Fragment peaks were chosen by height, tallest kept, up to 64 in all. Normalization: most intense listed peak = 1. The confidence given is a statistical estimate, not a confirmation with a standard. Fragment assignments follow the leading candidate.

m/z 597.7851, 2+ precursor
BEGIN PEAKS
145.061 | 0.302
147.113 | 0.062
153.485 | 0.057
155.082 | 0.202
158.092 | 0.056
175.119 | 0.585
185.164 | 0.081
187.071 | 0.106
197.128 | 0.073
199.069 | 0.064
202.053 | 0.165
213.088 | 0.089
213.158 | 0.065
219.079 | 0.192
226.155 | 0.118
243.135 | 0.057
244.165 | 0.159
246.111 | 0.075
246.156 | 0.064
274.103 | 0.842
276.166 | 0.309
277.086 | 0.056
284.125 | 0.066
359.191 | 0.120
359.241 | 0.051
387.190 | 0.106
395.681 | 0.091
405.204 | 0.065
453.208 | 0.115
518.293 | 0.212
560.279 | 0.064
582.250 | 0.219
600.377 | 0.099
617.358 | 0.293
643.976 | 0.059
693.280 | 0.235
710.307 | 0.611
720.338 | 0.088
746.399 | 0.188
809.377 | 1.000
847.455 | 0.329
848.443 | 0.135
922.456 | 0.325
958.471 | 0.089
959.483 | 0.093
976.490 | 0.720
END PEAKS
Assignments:
b2-CH4SO	155.082
y1-NH3	158.092
y1	175.119
b2	219.079
y2	276.166
b3-CH4SO	284.125
y3	405.204
y4	518.293
y5	617.358
y6	746.399
y7	847.455
y8-H2O	958.471
y8	976.490
Plausible peptides:
  AM[Oxidation]ETEVLETR [almost certain, 99%]
Calculated mass: 1193.5598 Da
Error: -3.5 ppm
Matched intensity: 36%
Bonds covered: 8 of 9
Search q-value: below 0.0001
Source protein: Cleavage stimulation factor subunit 2 tau variant (CSTF2T, Q9H0L4)
Order taken from the database: A1-M2

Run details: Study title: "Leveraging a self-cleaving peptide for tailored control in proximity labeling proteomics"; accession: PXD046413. Sample origin: Homo sapiens. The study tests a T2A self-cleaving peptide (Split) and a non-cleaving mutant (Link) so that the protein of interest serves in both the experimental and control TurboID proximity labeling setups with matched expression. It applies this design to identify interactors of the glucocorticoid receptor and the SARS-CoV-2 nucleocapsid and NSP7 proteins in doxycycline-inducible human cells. Experimental condition: material: cells; extract: streptavidin pull-down of biotinylated proteins. Protease used: trypsin. Note that the instrument was Q Exactive HF. Processing: isotope clusters collapsed and converted to charge 1; other peaks left as measured.